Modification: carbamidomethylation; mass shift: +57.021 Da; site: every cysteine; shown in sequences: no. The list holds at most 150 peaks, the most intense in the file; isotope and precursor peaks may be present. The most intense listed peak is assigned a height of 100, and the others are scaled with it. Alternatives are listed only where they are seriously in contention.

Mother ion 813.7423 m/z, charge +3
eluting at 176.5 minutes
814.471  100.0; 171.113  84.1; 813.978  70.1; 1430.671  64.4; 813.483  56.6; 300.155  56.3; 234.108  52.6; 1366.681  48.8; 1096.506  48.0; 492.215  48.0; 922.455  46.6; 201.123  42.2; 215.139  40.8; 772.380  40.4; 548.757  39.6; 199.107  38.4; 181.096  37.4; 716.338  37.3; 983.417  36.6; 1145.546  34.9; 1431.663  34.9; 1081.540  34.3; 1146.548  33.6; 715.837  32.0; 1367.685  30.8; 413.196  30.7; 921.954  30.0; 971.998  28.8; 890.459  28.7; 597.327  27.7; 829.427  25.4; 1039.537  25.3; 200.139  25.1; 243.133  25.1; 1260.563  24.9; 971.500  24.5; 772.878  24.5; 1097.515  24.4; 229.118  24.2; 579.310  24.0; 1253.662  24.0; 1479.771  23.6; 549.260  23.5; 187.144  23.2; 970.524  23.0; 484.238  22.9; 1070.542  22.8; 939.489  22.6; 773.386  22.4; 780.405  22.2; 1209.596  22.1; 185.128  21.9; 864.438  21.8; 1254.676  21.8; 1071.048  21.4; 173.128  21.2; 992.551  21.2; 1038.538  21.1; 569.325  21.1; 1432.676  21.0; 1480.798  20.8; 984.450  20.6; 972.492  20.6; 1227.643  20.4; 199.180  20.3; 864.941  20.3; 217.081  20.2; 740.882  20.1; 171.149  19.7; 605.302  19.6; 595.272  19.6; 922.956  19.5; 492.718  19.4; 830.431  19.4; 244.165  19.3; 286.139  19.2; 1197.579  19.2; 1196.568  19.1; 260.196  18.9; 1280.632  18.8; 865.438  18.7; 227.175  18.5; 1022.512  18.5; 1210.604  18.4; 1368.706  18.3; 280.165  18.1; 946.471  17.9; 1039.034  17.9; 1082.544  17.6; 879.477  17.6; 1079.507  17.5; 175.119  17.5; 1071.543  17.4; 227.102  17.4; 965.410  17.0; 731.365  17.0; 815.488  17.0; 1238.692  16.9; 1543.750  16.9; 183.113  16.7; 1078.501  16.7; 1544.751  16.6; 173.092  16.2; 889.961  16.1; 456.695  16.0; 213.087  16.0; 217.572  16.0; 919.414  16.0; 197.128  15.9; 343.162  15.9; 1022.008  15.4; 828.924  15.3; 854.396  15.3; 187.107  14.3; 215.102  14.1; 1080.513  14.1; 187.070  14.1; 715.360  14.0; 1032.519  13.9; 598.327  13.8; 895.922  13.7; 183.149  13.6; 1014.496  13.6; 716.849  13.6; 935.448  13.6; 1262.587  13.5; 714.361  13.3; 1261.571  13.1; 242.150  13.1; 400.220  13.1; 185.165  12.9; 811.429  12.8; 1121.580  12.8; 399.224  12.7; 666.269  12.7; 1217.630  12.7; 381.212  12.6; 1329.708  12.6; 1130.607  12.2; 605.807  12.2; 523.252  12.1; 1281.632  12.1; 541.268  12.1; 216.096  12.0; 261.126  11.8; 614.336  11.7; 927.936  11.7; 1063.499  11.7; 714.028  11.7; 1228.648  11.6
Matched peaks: y4 (523.252); y9 (1145.546); y10 +D (1260.563); y12 +GI (1430.671); y12++ (715.837); y13 +I (1543.750); y13++ (772.380); y14++ +L (828.924); y15++ +A (864.438); y16++ +D (921.954); y17++ +V (971.500); y18++ +T (1022.008); y19++ +P (1070.542); y19+++ (714.028); b2 +GL (171.113); b3 +E (300.155); b6 +PTV (597.327); y9-CH4SO (1081.540); y10-CH4SO (1196.568); y12-CH4SO (1366.681); y17-CH4SO++ (939.489); y19-CH4SO++ (1038.538); b6-H2O (579.310); a6 (569.325); int(VDA) (286.139); int(GIDG) (343.162); int(VDAL) (399.224); int(PTVDA) (484.238); b6 isotope (598.327); y19+++ isotope (714.361); y12++ isotope (716.338); y13++ isotope (772.878); y13++ 2nd isotope (773.386); y14++ isotope (829.427); y15++ isotope (864.941); y15++ 2nd isotope (865.438); y16++ isotope (922.455); y16++ 2nd isotope (922.956); y17++ isotope (971.998); y17++ 2nd isotope (972.492); y18++ isotope (1022.512); y19-CH4SO++ isotope (1039.034); y19-CH4SO++ 2nd isotope (1039.537); y19++ isotope (1071.048); y19++ 2nd isotope (1071.543); y9-CH4SO isotope (1082.544); y9 isotope (1146.548); y10-CH4SO isotope (1197.579); y10 isotope (1261.571); y12-CH4SO isotope (1367.685); y12 isotope (1431.663); y12 2nd isotope (1432.676); y13 isotope (1544.751)
Rank 1: GLEPTVDALIGIDGFFRDTM[Oxidation]QK
Certainty: firm
Molecular formula: C108H171N27O35S; Precursor error: -4.1 ppm; Matched intensity: 40%; Backbone bonds with an ion: 12 of 21; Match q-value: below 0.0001; Residues the ladder does not order: G1-L2, G11-I12, G14-D18, T19-K22

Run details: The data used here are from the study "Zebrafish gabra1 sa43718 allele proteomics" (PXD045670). Species sampled: Danio rerio. Proteomics of whole brain homogenates from zebrafish larvae carrying the gabra1 sa43718 nonsense allele compared with wildtype siblings. Pools of nine brains per genotype with two biological replicates were analysed to find proteins with abnormal expression after loss of gabra1 function. Sample conditions: material: whole brain homogenate. Cleavage enzyme: trypsin. Spectra were acquired on Q Exactive.